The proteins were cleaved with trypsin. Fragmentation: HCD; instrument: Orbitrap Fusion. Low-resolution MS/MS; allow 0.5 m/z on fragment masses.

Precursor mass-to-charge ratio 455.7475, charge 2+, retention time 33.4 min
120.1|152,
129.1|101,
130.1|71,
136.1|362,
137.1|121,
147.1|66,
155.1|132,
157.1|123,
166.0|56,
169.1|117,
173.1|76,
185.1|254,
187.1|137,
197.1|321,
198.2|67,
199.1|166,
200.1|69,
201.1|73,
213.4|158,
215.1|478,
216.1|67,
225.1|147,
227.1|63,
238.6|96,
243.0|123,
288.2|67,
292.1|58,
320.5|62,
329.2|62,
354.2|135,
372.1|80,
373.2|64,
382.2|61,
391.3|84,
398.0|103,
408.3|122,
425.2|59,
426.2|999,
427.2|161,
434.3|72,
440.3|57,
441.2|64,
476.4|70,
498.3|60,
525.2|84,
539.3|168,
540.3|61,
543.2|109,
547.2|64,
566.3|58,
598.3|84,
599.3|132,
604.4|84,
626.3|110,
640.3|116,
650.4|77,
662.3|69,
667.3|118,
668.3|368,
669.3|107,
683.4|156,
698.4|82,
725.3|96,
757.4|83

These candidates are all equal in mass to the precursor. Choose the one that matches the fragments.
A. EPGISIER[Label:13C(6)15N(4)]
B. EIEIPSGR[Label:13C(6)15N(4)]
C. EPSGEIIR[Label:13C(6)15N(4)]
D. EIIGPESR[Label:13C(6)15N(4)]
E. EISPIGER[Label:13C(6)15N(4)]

B
A count of matched b and y ions gives 4 for A, 9 for B, 4 for C, 5 for D and 6 for E.

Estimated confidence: confident, 99%
What each peak is: 185.1 -> y1, 215.1 -> a2, 225.1 -> b2-H2O or y2-NH3, 243.0 -> b2, 329.2 -> y3, 354.2 -> b3-H2O, 372.1 -> b3, 391.3 -> y7²⁺, 426.2 -> y4, 427.2 -> y4 M+1, 539.3 -> y5, 540.3 -> y5 M+1, 650.4 -> y6-H2O, 668.3 -> y6